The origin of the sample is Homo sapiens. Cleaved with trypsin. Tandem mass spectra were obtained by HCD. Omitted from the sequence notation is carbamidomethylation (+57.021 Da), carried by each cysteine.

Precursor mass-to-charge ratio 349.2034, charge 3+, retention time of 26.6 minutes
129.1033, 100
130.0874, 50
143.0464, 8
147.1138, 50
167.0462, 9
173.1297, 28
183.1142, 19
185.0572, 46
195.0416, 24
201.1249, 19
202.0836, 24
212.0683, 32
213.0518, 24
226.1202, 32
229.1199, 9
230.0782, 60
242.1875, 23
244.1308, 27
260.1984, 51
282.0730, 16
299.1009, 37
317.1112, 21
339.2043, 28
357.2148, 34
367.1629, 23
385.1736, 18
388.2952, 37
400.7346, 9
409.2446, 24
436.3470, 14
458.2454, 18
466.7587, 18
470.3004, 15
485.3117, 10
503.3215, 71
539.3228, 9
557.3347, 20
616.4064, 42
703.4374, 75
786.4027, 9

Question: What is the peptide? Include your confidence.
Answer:
#1 IDNSLDKLK, very high, 99%

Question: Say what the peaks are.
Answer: y1 = 147.1138, y2 = 260.1984, y3 = 388.2952, y4 = 503.3215, y5 = 616.4064, y6 = 703.4374, y7 2+ = 409.2446, y8 2+ = 466.7587, b2 = 229.1199, b7 = 786.4027, y1-H2O = 129.1033, y1-NH3 = 130.0874, y2-H2O = 242.1875, y4-H2O = 485.3117, y7-NH3 2+ = 400.7346, y8-NH3 2+ = 458.2454, a2 = 201.1249, NS internal = 202.0836, DN internal = 230.0782, DK internal = 244.1308, DNS-H2O internal = 299.1009, DNS internal = 317.1112, LDK internal = 357.2148, LDKL internal = 470.3004

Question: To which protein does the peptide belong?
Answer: Activin receptor type-1 (ACVR1, Q04771), residues 498 to 506.

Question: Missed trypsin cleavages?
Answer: n = 1; after K7.

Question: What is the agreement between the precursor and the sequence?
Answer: Theoretical m/z = 349.2011, thus error = +6.5 ppm.